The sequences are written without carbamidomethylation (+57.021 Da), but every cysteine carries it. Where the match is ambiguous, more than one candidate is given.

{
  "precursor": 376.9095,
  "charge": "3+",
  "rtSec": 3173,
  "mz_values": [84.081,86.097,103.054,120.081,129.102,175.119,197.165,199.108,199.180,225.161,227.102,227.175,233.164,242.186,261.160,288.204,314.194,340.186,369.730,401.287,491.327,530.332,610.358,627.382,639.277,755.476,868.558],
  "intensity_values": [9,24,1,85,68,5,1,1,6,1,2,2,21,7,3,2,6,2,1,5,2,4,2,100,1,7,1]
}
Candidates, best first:
1. FLLKPELLR (very high, 99%)
Precursor mass error: +0.0 ppm
Intensity explained: 81%
Bond coverage: 8 of 8
Species: Sordaria macrospora
Measured neutral mass: 1127.707 Da
Peptide ends: one end was not made by the enzyme
Order taken from the database: none
Explained peaks:
  175.119 y1
  288.204 y2
  401.287 y3
  530.332 y4
  627.382 y5
  314.194 y5^2+
  755.476 y6
  868.558 y7
  491.327 y8^2+
  261.160 b2
  610.358 y5-NH3
  369.730 y6-NH3^2+
  233.164 a2
  199.108 internal-PE-CO
  199.180 internal-LL-CO
  227.102 internal-PE
  227.175 internal-LL
  242.186 internal-LK
  340.186 internal-PEL
  84.081 K-NH3 immonium
  86.097 L/I immonium
  120.081 F immonium

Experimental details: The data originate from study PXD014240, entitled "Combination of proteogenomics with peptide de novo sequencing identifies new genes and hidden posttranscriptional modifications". The biological source of the sample is Sordaria macrospora. Sample details: strain: R19027 (wild type); genotype: wild type; genome: PRJNA391581; material: mycelium; time: 7 days; medium: BMM liquid medium; method: trypsin digestion, pH 8. Peptides were generated by digestion with trypsin.